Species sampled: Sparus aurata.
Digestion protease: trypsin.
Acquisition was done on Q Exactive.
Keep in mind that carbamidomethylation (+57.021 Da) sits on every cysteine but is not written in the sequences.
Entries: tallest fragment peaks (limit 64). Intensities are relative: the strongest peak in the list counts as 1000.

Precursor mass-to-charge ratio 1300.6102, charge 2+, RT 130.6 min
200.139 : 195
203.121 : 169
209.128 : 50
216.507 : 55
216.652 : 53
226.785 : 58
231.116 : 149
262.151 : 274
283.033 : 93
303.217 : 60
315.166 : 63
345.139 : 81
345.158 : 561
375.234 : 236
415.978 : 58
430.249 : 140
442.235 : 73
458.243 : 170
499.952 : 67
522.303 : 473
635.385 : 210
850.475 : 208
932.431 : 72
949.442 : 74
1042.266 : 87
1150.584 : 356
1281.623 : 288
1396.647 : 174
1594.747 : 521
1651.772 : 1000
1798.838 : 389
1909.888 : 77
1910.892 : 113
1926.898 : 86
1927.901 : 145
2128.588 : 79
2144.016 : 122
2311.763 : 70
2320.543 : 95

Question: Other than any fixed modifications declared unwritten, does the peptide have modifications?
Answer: No modifications to list.

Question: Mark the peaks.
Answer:
203.121,a2
231.116,b2
262.151,y2
315.166,internal NIS
345.139,internal SEQ
345.158,b3
375.234,y3
430.249,a4
458.243,b4
522.303,y4
635.385,y5
850.475,y7
949.442,b8
1150.584,y10
1281.623,y11
1396.647,y12
1594.747,y14
1651.772,y15
1798.838,y16
1926.898,y17
1927.901,y17 13C

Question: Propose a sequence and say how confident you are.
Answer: MVNISEQFGPTDMGNESQIFISR
ID confidence: secure, 99%

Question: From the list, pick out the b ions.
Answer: b2, b3, b4 and b8.